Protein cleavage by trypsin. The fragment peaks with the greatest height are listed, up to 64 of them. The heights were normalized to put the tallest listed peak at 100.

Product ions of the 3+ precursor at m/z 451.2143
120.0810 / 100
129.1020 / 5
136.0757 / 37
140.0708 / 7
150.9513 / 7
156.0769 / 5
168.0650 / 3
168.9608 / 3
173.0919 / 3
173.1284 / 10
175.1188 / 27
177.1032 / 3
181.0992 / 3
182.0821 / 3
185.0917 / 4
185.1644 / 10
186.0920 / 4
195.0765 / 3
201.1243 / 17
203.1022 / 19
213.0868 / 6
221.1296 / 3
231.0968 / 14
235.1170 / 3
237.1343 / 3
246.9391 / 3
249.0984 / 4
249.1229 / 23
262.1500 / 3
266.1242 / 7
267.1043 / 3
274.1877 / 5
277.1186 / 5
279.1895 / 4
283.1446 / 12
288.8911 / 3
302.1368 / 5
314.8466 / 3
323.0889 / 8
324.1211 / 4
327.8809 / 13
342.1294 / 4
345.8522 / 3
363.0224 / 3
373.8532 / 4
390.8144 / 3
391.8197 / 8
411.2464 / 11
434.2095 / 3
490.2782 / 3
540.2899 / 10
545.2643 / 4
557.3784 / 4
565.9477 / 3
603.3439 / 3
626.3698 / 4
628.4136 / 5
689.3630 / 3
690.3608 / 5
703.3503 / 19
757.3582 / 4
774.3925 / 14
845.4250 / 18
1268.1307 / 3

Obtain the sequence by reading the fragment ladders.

Since the precursor at m/z 451.2143 has charge 3+, its neutral mass is 1350.621 Da.

y series (read from the C-terminus; start 19.018, water plus a proton):
y1 175.1188: +156.1010 = R
y2 274.1877: +99.0689 = V
y3 411.2464: +137.0587 = H
y4 540.2899: +129.0435 = E
y5 703.3503: +163.0604 = Y
y6 774.3925: +71.0422 = A
y7 845.4250: +71.0325 = A
Gap from the last y ion to MH+: 506.20 = a gap of unknown composition

The steps fix [506.20 Da]AAYEHVR, where a mass stands for residues that they leave open.

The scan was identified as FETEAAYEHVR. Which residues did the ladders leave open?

FETE weighs 506.201, for the gap of 506.20.
Total: 1350.620 Da calculated, 1350.621 Da from the precursor.

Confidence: 99%
Annotated peaks: Imm-F = 120.0810, Imm-Y = 136.0757, y1 = 175.1188, a2 = 249.1229, y5 = 703.3503, int(ET-CO) = 203.1022, y7 = 845.4250, int(ET) = 231.0968, y6 = 774.3925, y3 = 411.2464, y4 = 540.2899, int(ET-H2O) = 213.0868, b2 = 277.1186, y2 = 274.1877, int(TEA) = 302.1368, y6-NH3 = 757.3582, int(HV) = 237.1343